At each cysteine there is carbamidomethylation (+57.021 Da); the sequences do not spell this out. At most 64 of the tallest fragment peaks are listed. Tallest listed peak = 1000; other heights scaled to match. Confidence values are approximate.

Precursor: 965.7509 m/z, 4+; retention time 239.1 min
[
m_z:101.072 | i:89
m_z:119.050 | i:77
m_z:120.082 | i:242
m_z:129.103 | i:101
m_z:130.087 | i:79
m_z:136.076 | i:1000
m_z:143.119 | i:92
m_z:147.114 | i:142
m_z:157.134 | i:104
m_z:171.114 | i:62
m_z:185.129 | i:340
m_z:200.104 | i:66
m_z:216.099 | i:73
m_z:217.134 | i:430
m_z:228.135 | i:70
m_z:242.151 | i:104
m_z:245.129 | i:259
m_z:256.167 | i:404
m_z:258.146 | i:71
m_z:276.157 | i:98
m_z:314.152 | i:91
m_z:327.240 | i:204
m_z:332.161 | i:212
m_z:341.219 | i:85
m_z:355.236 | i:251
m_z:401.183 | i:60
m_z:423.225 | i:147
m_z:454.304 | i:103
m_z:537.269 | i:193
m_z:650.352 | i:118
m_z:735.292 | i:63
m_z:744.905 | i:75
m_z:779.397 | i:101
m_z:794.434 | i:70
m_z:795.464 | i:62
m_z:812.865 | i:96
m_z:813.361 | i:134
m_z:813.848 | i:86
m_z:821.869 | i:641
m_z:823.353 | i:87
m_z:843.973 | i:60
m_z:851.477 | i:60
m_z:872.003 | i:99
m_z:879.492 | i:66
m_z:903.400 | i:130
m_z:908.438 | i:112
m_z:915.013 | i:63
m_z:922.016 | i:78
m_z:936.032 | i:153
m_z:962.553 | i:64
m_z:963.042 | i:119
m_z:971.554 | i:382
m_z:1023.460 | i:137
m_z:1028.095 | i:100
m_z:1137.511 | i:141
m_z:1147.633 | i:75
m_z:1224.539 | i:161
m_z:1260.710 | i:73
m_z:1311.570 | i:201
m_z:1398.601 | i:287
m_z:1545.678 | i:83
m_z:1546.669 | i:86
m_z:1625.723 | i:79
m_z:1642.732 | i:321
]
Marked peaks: 147.114 [y1], 276.157 [y2], 423.225 [y3], 537.269 [y4], 650.352 [y5], 779.397 [y6], 908.438 [y7], 1023.460 [y8], 1137.511 [y9], 1224.539 [y10], 1311.570 [y11], 1398.601 [y12], 1545.678 [y13], 1642.732 [y14], 821.869 [y14++], 903.400 [y15++], 185.129 [b2], 256.167 [b3], 355.236 [b4], 454.304 [b5], 872.003 [b17++], 936.032 [b18++], 971.554 [b19++], 1028.095 [b20++], 129.103 [y1-H2O], 130.087 [y1-NH3], 258.146 [y2-H2O], 812.865 [y14-H2O++], 813.361 [y14-NH3++], 962.553 [b19-H2O++], 963.042 [b19-NH3++], 157.134 [a2], 327.240 [a4], 143.119 [int AV-CO], 171.114 [int AV], 200.104 [int QA], 216.099 [int NT], 217.134 [int PF-CO], 228.135 [int NL], 242.151 [int AAV], 245.129 [int PF], 314.152 [int PFS-H2O], 332.161 [int PFS], 341.219 [int QVL], 101.072 [Imm-Q], 120.082 [Imm-F], 136.076 [Imm-Y], 1546.669 [y13 isotope]
Candidate peptides:
1) LAAVVNNLNTGQVLHVVQALYPFSSSNDEELNFEK (confidence 99%)
Modified residues: none
Monoisotopic mass: 3858.9428 Da
Precursor error: +8.2 ppm
Cleavages seen: 22 of 34
Protein match: SH2/SH3 adapter protein NCK1 (NCK1, P16333)
Residues: 179-213
Neutral mass: 3858.974 Da
Order taken from the database: L1-A2, N6-V17

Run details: Sample species: Homo sapiens. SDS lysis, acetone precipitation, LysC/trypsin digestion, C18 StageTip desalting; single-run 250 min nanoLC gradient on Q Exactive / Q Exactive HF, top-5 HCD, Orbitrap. Experimental condition: material: cell line; clinical group: cervical cancer; strain: ME180C13. Cleavage enzyme: trypsin. How were the ions fragmented? By HCD.